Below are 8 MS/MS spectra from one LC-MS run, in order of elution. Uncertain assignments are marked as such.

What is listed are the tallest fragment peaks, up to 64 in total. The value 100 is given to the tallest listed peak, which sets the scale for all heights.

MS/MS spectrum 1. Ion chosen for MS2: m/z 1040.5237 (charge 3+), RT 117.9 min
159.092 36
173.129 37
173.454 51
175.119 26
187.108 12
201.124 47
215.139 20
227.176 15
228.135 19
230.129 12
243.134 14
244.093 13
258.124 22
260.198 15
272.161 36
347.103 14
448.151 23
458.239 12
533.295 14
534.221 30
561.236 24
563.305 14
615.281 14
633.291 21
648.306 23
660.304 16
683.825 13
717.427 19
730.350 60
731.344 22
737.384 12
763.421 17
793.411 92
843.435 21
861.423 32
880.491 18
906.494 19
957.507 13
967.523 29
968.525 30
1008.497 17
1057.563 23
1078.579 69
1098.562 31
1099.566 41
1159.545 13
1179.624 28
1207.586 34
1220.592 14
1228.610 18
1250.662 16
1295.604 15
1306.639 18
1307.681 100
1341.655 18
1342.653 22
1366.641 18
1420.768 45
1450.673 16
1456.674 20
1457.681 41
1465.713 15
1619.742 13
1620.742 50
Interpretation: IIGIDLGTTNSC(cam)VAVM(ox)EGGSATIIPNSEGAR (0.60); something unlisted (0.40)
Interpreted peaks:
159.092 36 n/a
173.129 37 n/a
173.454 51 n/a
175.119 26 y1
187.108 12 n/a
201.124 47 n/a
215.139 20 n/a
227.176 15 b2
228.135 19 n/a
230.129 12 n/a
243.134 14 n/a
244.093 13 n/a
258.124 22 n/a
260.198 15 n/a
272.161 36 n/a
347.103 14 n/a
448.151 23 n/a
458.239 12 n/a
533.295 14 n/a
534.221 30 n/a
561.236 24 n/a
563.305 14 n/a
615.281 14 y6-H2O
633.291 21 y6
648.306 23 n/a
660.304 16 n/a
683.825 13 n/a
717.427 19 n/a
730.350 60 y7
731.344 22 n/a
737.384 12 n/a
763.421 17 n/a
793.411 92 n/a
843.435 21 y8
861.423 32 n/a
880.491 18 n/a
906.494 19 n/a
957.507 13 n/a
967.523 29 n/a
968.525 30 n/a
1008.497 17 n/a
1057.563 23 y10
1078.579 69 n/a
1098.562 31 n/a
1099.566 41 n/a
1159.545 13 n/a
1179.624 28 n/a
1207.586 34 n/a
1220.592 14 n/a
1228.610 18 n/a
1250.662 16 n/a
1295.604 15 n/a
1306.639 18 n/a
1307.681 100 n/a
1341.655 18 n/a
1342.653 22 n/a
1366.641 18 n/a
1420.768 45 n/a
1450.673 16 n/a
1456.674 20 n/a
1457.681 41 n/a
1465.713 15 n/a
1619.742 13 n/a
1620.742 50 n/a

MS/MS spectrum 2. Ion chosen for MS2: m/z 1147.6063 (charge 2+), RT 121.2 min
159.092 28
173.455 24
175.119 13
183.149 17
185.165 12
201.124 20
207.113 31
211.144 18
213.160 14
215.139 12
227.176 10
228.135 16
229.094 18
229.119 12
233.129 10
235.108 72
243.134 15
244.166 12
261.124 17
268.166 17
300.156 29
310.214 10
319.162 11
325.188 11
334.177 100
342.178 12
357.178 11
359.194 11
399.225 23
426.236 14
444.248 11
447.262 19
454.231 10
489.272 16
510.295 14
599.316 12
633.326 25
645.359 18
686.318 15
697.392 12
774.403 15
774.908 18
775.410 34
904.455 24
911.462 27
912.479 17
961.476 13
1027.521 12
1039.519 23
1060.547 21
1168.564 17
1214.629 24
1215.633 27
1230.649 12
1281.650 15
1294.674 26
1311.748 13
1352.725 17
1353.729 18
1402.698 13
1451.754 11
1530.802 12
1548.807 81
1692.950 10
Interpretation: SFVIADIPGLIEGAHEGVGLGDK (0.99)
Molecular formula: C103H164N26O33 | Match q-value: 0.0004 | Source protein: GTPase Obg (obg, Q8RHS8) | Protein positions: 207-229 | Order taken from the database: S1-F2, A5-D6, G9-L10, G13-A14, G17-V18, G19-L20, G21-K23
Interpreted peaks:
159.092 28 n/a
173.455 24 n/a
175.119 13 n/a
183.149 17 internal-IP-CO
185.165 12 internal-VI-CO
201.124 20 internal-DI-CO
207.113 31 a2
211.144 18 internal-IP
213.160 14 internal-VI
215.139 12 internal-IE-CO
227.176 10 internal-LI
228.135 16 internal-GLG
229.094 18 n/a
229.119 12 internal-DI
233.129 10 n/a
235.108 72 b2
243.134 15 internal-IE
244.166 12 n/a
261.124 17 n/a
268.166 17 internal-IPG
300.156 29 internal-IAD
310.214 10 n/a
319.162 11 y3
325.188 11 n/a
334.177 100 b3
342.178 12 n/a
357.178 11 n/a
359.194 11 n/a
399.225 23 internal-VIAD
426.236 14 n/a
444.248 11 n/a
447.262 19 b4
454.231 10 n/a
489.272 16 y5
510.295 14 internal-PGLIE
599.316 12 n/a
633.326 25 b6
645.359 18 y7
686.318 15 n/a
697.392 12 n/a
774.403 15 y8
774.908 18 y16++
775.410 34 n/a
904.455 24 n/a
911.462 27 y9
912.479 17 n/a
961.476 13 n/a
1027.521 12 n/a
1039.519 23 y11
1060.547 21 n/a
1168.564 17 y12
1214.629 24 n/a
1215.633 27 n/a
1230.649 12 n/a
1281.650 15 y13
1294.674 26 n/a
1311.748 13 n/a
1352.725 17 n/a
1353.729 18 n/a
1402.698 13 n/a
1451.754 11 y15
1530.802 12 y16-H2O
1548.807 81 y16
1692.950 10 n/a

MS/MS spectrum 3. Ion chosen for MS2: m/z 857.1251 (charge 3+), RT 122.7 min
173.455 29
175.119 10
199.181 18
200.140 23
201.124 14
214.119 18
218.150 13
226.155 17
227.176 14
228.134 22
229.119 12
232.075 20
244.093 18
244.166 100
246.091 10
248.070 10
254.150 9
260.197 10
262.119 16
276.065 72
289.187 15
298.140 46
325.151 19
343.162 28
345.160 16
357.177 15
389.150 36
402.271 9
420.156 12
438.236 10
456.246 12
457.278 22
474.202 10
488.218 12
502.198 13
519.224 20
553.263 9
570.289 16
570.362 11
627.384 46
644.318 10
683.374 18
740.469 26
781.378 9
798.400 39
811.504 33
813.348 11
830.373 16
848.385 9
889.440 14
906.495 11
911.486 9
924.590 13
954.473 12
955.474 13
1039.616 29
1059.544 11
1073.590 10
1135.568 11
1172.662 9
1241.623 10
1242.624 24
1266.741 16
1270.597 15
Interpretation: SSMNVESIPTGSINLDIALGIGGVPK (0.90)
Molecular formula: C111H189N29O38S | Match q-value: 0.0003 | Source protein: Protein RecA (recA, Q8RFY0) | Protein positions: 47-72 | Order taken from the database: S1-N4, E6-I8, P9-I13, N14-L15, G22-V24, P25-K26
Interpreted peaks:
173.455 29 n/a
175.119 10 n/a
199.181 18 n/a
200.140 23 n/a
201.124 14 n/a
214.119 18 internal-GGV
218.150 13 n/a
226.155 17 y2-H2O
227.176 14 n/a
228.134 22 internal-GIG
229.119 12 n/a
232.075 20 n/a
244.093 18 n/a
244.166 100 y2
246.091 10 n/a
248.070 10 n/a
254.150 9 internal-GVP
260.197 10 n/a
262.119 16 n/a
276.065 72 n/a
289.187 15 n/a
298.140 46 n/a
325.151 19 internal-NVE-H2O
343.162 28 internal-NVE
345.160 16 internal-MNV
357.177 15 n/a
389.150 36 n/a
402.271 9 n/a
420.156 12 b4
438.236 10 n/a
456.246 12 internal-INLD
457.278 22 y5
474.202 10 internal-MNVE
488.218 12 n/a
502.198 13 b5-NH3
519.224 20 b5
553.263 9 n/a
570.289 16 internal-PTGSIN
570.362 11 y6
627.384 46 y7
644.318 10 n/a
683.374 18 n/a
740.469 26 y8
781.378 9 n/a
798.400 39 n/a
811.504 33 y9
813.348 11 n/a
830.373 16 b8-H2O
848.385 9 b8
889.440 14 n/a
906.495 11 n/a
911.486 9 n/a
924.590 13 y10
954.473 12 n/a
955.474 13 n/a
1039.616 29 y11
1059.544 11 n/a
1073.590 10 n/a
1135.568 11 n/a
1172.662 9 n/a
1241.623 10 n/a
1242.624 24 n/a
1266.741 16 y13
1270.597 15 n/a

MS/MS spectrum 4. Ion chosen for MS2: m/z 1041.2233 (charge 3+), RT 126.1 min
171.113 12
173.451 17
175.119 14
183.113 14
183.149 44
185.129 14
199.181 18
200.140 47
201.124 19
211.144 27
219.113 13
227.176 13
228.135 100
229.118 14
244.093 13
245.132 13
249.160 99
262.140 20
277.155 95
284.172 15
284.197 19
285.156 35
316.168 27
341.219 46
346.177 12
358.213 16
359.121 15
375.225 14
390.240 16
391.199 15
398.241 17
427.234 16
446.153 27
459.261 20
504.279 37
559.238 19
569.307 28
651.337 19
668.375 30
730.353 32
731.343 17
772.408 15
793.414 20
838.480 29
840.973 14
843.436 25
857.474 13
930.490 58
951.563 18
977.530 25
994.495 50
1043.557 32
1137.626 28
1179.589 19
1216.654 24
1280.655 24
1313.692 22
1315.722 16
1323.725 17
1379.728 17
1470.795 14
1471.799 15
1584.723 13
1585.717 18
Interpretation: YLLNISNEDILNLNLVTGKPM(ox)VFEIDK (0.90)
Molecular formula: C141H229N33O44S | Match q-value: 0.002 | Source protein: 2,3-bisphosphoglycerate-dependent phosphoglycerate mutase (gpmA, Q8RFG9) | Protein positions: 191-217 | Order taken from the database: Y1-L2, I5-L15, T17-K19, P20-V22, F23-E24, D26-K27
Interpreted peaks:
171.113 12 n/a
173.451 17 n/a
175.119 14 n/a
183.113 14 n/a
183.149 44 n/a
185.129 14 n/a
199.181 18 n/a
200.140 47 n/a
201.124 19 n/a
211.144 27 n/a
219.113 13 n/a
227.176 13 n/a
228.135 100 n/a
229.118 14 n/a
244.093 13 n/a
245.132 13 n/a
249.160 99 a2
262.140 20 y2
277.155 95 b2
284.172 15 n/a
284.197 19 n/a
285.156 35 n/a
316.168 27 n/a
341.219 46 internal-LLN
346.177 12 n/a
358.213 16 n/a
359.121 15 internal-NED
375.225 14 y3
390.240 16 b3
391.199 15 n/a
398.241 17 n/a
427.234 16 n/a
446.153 27 internal-SNED
459.261 20 n/a
504.279 37 b4
559.238 19 n/a
569.307 28 n/a
651.337 19 y5
668.375 30 n/a
730.353 32 n/a
731.343 17 n/a
772.408 15 n/a
793.414 20 n/a
838.480 29 n/a
840.973 14 n/a
843.436 25 n/a
857.474 13 n/a
930.490 58 y8-CH4SO
951.563 18 n/a
977.530 25 n/a
994.495 50 y8
1043.557 32 n/a
1137.626 28 n/a
1179.589 19 n/a
1216.654 24 y11-CH4SO
1280.655 24 y11
1313.692 22 n/a
1315.722 16 y12-CH4SO
1323.725 17 n/a
1379.728 17 y12
1470.795 14 y26-H2O++
1471.799 15 n/a
1584.723 13 n/a
1585.717 18 n/a

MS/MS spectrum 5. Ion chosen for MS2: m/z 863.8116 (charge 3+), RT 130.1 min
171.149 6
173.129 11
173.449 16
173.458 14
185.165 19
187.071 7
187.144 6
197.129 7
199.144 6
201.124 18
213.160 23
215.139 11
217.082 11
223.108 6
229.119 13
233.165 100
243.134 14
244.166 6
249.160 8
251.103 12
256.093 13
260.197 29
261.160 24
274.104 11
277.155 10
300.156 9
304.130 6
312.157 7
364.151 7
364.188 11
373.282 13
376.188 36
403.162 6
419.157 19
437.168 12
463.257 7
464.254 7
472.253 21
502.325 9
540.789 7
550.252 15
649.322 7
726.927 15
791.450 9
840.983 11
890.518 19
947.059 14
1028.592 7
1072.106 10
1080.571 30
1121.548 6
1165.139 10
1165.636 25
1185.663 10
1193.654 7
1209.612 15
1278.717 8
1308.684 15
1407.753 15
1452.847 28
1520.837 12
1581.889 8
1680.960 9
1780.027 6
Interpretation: FIDASYIVVEPLNRDEILEILK (0.95)
Molecular formula: C120H193N27O36 | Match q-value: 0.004 | Source protein: DUF4299 domain-containing protein (HMPREF0397_1356, D5RDS1) | Protein positions: 296-317 | Order taken from the database: F1-I2, P11-L18, L21-K22
Interpreted peaks:
171.149 6 internal-VV-CO
173.129 11 n/a
173.449 16 n/a
173.458 14 n/a
185.165 19 internal-IV-CO
187.071 7 internal-DA
187.144 6 y3++
197.129 7 n/a
199.144 6 internal-VV
201.124 18 internal-ID-CO
213.160 23 internal-IV
215.139 11 internal-EI-CO
217.082 11 n/a
223.108 6 internal-SY-CO
229.119 13 internal-ID
233.165 100 a2
243.134 14 internal-EI
244.166 6 n/a
249.160 8 internal-YI-CO
251.103 12 internal-SY
256.093 13 internal-DAS-H2O
260.197 29 y2
261.160 24 b2
274.104 11 internal-DAS
277.155 10 internal-YI
300.156 9 internal-IDA
304.130 6 n/a
312.157 7 n/a
364.151 7 n/a
364.188 11 internal-SYI
373.282 13 y3
376.188 36 b3
403.162 6 n/a
419.157 19 n/a
437.168 12 internal-DASY
463.257 7 internal-SYIV
464.254 7 n/a
472.253 21 n/a
502.325 9 y4
540.789 7 n/a
550.252 15 n/a
649.322 7 n/a
726.927 15 y12++
791.450 9 y13++
840.983 11 y14++
890.518 19 y15++
947.059 14 y16++
1028.592 7 y17++
1072.106 10 y18++
1080.571 30 n/a
1121.548 6 n/a
1165.139 10 y20++
1165.636 25 y20++ 13C
1185.663 10 n/a
1193.654 7 n/a
1209.612 15 n/a
1278.717 8 n/a
1308.684 15 n/a
1407.753 15 n/a
1452.847 28 y12
1520.837 12 n/a
1581.889 8 y13
1680.960 9 y14
1780.027 6 y15

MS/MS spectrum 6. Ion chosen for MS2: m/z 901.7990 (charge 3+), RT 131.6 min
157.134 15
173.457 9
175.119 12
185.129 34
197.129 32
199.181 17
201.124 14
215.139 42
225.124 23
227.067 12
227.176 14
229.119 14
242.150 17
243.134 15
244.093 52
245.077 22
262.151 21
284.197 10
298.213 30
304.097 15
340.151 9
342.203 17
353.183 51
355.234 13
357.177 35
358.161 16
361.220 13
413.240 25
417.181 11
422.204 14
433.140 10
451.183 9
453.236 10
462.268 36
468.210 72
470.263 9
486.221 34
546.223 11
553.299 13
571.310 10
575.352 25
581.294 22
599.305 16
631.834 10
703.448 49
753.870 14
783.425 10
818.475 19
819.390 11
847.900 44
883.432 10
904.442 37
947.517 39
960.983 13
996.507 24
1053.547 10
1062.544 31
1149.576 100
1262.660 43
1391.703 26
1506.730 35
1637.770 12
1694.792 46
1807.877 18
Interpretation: ELQDIIAILGMDELSDEDKLTVSR (0.99)
Molecular formula: C115H195N29O43S | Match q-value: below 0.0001 | Source protein: ATP synthase subunit beta (atpD, Q8RGE2) | Protein positions: 370-393 | Order taken from the database: E1-L2, Q3-D4
Interpreted peaks:
157.134 15 internal-IA-CO
173.457 9 n/a
175.119 12 y1
185.129 34 internal-IA
197.129 32 n/a
199.181 17 internal-II-CO
201.124 14 internal-LS
215.139 42 a2
225.124 23 b2-H2O
227.067 12 internal-DE-H2O
227.176 14 internal-II
229.119 14 internal-DI
242.150 17 internal-LQ
243.134 15 b2
244.093 52 internal-QD
245.077 22 internal-DE
262.151 21 y2
284.197 10 internal-ILG
298.213 30 internal-IIA
304.097 15 internal-GMD
340.151 9 internal-DEL-H2O
342.203 17 internal-DII
353.183 51 b3-H2O
355.234 13 internal-AILG
357.177 35 internal-LQD
358.161 16 internal-DEL
361.220 13 y3
413.240 25 internal-DIIA
417.181 11 internal-LGMD
422.204 14 n/a
433.140 10 internal-GMDE
451.183 9 n/a
453.236 10 n/a
462.268 36 y4
468.210 72 b4-H2O
470.263 9 internal-LQDI
486.221 34 b4
546.223 11 n/a
553.299 13 n/a
571.310 10 a5
575.352 25 y5
581.294 22 b5-H2O
599.305 16 b5
631.834 10 y11++
703.448 49 y6
753.870 14 y13++
783.425 10 b7
818.475 19 y7
819.390 11 y14++
847.900 44 y15++
883.432 10 n/a
904.442 37 y16++
947.517 39 y8
960.983 13 y17++
996.507 24 y18++
1053.547 10 n/a
1062.544 31 y9
1149.576 100 y10
1262.660 43 y11
1391.703 26 y12
1506.730 35 y13
1637.770 12 y14
1694.792 46 y15
1807.877 18 y16

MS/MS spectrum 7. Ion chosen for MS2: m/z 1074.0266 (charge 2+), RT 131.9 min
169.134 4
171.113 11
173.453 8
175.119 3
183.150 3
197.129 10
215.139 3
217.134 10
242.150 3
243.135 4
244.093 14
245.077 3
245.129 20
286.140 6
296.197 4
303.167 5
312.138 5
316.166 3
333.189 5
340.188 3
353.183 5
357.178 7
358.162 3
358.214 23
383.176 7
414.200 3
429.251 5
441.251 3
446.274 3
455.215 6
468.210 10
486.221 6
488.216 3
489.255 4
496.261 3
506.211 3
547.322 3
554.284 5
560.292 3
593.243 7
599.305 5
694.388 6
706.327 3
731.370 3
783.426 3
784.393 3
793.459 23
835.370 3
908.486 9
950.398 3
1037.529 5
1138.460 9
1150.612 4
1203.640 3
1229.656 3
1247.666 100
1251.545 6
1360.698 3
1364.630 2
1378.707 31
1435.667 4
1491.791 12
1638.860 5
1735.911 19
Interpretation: ELQDIIAILGMDELSDEDK (0.99)
Molecular formula: C91H151N21O36S | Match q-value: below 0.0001 | Source protein: ATP synthase subunit beta (atpD, Q8RGE2) | Protein positions: 370-388 | Order taken from the database: E1-L2, Q3-D4, G10-M11, D16-K19
Interpreted peaks:
169.134 4 n/a
171.113 11 n/a
173.453 8 n/a
175.119 3 n/a
183.150 3 n/a
197.129 10 n/a
215.139 3 a2
217.134 10 n/a
242.150 3 n/a
243.135 4 b2
244.093 14 n/a
245.077 3 n/a
245.129 20 n/a
286.140 6 n/a
296.197 4 n/a
303.167 5 n/a
312.138 5 n/a
316.166 3 n/a
333.189 5 n/a
340.188 3 n/a
353.183 5 b3-H2O
357.178 7 n/a
358.162 3 n/a
358.214 23 n/a
383.176 7 n/a
414.200 3 n/a
429.251 5 n/a
441.251 3 n/a
446.274 3 n/a
455.215 6 n/a
468.210 10 b4-H2O
486.221 6 b4
488.216 3 n/a
489.255 4 n/a
496.261 3 n/a
506.211 3 y4
547.322 3 n/a
554.284 5 n/a
560.292 3 n/a
593.243 7 y5
599.305 5 b5
694.388 6 n/a
706.327 3 y6
731.370 3 n/a
783.426 3 b7
784.393 3 n/a
793.459 23 n/a
835.370 3 y7
908.486 9 n/a
950.398 3 y8
1037.529 5 n/a
1138.460 9 y10
1150.612 4 n/a
1203.640 3 n/a
1229.656 3 n/a
1247.666 100 n/a
1251.545 6 y11
1360.698 3 n/a
1364.630 2 y12
1378.707 31 n/a
1435.667 4 y13
1491.791 12 n/a
1638.860 5 n/a
1735.911 19 n/a

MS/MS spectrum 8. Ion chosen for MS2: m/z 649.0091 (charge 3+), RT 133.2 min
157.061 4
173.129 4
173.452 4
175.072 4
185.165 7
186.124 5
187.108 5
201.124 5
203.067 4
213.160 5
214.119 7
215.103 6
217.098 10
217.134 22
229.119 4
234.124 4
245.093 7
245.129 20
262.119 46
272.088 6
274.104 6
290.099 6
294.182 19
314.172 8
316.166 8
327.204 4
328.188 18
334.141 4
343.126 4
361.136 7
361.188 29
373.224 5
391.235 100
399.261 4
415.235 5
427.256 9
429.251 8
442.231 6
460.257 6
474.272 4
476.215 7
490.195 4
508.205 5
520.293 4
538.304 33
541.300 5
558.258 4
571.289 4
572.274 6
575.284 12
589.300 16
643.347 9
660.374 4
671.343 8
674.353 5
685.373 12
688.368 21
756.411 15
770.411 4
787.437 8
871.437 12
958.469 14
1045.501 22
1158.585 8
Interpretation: FNVIDVVLSSDAFFPFK (0.99)
Molecular formula: C95H137N19O25 | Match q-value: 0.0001 | Source protein: Bifunctional purine biosynthesis protein PurH (purH, D5RA24) | Protein positions: 441-457 | Order taken from the database: F1-N2, F16-K17
Interpreted peaks:
157.061 4 internal-SS-H2O
173.129 4 internal-LS-CO
173.452 4 n/a
175.072 4 internal-SS
185.165 7 internal-VI-CO
186.124 5 internal-NV-CO
187.108 5 internal-DV-CO
201.124 5 internal-LS
203.067 4 internal-SD
213.160 5 internal-VI
214.119 7 internal-NV
215.103 6 internal-DV
217.098 10 n/a
217.134 22 internal-FP-CO
229.119 4 internal-ID
234.124 4 a2
245.093 7 b2-NH3
245.129 20 internal-FP
262.119 46 b2
272.088 6 internal-SSD-H2O
274.104 6 internal-SDA
290.099 6 internal-SSD
294.182 19 y2
314.172 8 internal-DVV
316.166 8 n/a
327.204 4 internal-NVI
328.188 18 internal-VID
334.141 4 internal-DAF
343.126 4 n/a
361.136 7 internal-SSDA
361.188 29 b3
373.224 5 y3-H2O
391.235 100 y3
399.261 4 internal-VVLS
415.235 5 n/a
427.256 9 internal-VIDV
429.251 8 n/a
442.231 6 internal-NVID
460.257 6 n/a
474.272 4 b4
476.215 7 n/a
490.195 4 n/a
508.205 5 n/a
520.293 4 y4-H2O
538.304 33 y4
541.300 5 n/a
558.258 4 n/a
571.289 4 b5-H2O
572.274 6 b5-NH3
575.284 12 n/a
589.300 16 b5
643.347 9 n/a
660.374 4 a6
671.343 8 b6-NH3
674.353 5 n/a
685.373 12 y5
688.368 21 b6
756.411 15 y6
770.411 4 b7-NH3
787.437 8 b7
871.437 12 y7
958.469 14 y8
1045.501 22 y9
1158.585 8 y10

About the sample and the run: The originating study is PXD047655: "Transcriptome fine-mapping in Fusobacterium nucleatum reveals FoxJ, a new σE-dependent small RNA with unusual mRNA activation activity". Sample origin: Fusobacterium nucleatum subsp. nucleatum ATCC 23726. Recorded for this sample: strain: ATCC 23726; material: cells; genome: NZ_CP028109.1. Digestion protease: trypsin. Spectra from Orbitrap Fusion, fragmentation method HCD.